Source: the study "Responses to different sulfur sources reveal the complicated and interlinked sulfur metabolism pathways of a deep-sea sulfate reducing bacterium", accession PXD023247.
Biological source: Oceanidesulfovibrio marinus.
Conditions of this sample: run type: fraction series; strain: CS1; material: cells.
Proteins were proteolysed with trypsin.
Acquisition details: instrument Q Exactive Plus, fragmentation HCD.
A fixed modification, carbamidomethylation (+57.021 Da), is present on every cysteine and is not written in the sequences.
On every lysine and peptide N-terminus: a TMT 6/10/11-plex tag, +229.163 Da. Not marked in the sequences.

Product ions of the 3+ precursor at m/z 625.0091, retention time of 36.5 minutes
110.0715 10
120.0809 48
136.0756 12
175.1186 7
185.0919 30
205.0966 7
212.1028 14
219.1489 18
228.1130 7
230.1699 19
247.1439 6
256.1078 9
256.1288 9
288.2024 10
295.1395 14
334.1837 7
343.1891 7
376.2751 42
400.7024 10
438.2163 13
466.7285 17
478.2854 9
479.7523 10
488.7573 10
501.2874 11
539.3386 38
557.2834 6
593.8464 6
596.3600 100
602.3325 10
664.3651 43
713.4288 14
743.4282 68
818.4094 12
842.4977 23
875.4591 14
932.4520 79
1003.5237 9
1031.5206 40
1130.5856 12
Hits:
1) AAETTDGGVVFGYK (99%)
Molecular formula: C79[13C]8H135N17[15N]2O26
Intensity explained: 67%
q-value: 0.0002
From protein: Glucose-1-phosphate thymidylyltransferase (rfbA, A0A6P1ZM82)
Location: 123-136
Stretches of unproven order: A1-E3, T5-D6
Marked peaks: y_1 376.2751, y_2 539.3386, y_3 596.3600, y_4 743.4282, y_5 842.4977, b_3 501.2874, b_4 602.3325, b_6 818.4094, b_8 932.4520, b_9 1031.5206, b_10 1130.5856, a_9 1003.5237, internal-FG 205.0966, internal-VF-CO 219.1489, internal-VF 247.1439, F immonium 120.0809, Y immonium 136.0756, cleaved tag 230.1699